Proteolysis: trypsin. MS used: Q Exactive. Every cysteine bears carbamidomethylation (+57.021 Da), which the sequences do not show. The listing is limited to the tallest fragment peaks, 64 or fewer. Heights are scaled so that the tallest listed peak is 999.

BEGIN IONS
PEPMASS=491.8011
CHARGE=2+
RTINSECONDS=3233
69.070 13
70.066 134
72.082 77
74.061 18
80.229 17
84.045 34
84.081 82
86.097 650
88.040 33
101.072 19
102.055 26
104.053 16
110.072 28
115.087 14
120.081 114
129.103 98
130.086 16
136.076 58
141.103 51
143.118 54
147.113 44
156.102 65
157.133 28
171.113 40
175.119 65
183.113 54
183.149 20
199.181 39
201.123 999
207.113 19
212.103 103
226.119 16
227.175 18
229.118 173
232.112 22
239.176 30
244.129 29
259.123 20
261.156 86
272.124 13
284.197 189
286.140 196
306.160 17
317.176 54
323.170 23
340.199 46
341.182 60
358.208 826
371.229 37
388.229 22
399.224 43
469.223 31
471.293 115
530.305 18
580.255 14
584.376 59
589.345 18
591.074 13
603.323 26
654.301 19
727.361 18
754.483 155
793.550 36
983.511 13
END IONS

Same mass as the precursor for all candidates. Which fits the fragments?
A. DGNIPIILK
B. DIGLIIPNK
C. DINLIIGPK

The peptide is DIGLIIPNK (B).

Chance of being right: 0.99
Explained peaks: 147.113 y1, 261.156 y2, 358.208 y3, 471.293 y4, 584.376 y5, 754.483 y7, 229.118 b2, 286.140 b3, 399.224 b4, 129.103 y1-H2O, 130.086 y1-NH3, 244.129 y2-NH3, 340.199 y3-H2O, 341.182 y3-NH3, 88.040 a1, 201.123 a2, 371.229 a4, 143.118 internal IG-CO, 171.113 internal IG, 199.181 internal LI-CO, 212.103 internal PN, 227.175 internal LI, 284.197 internal IGL, 70.066 imm(P), 84.081 imm(K-NH3), 86.097 imm(L/I)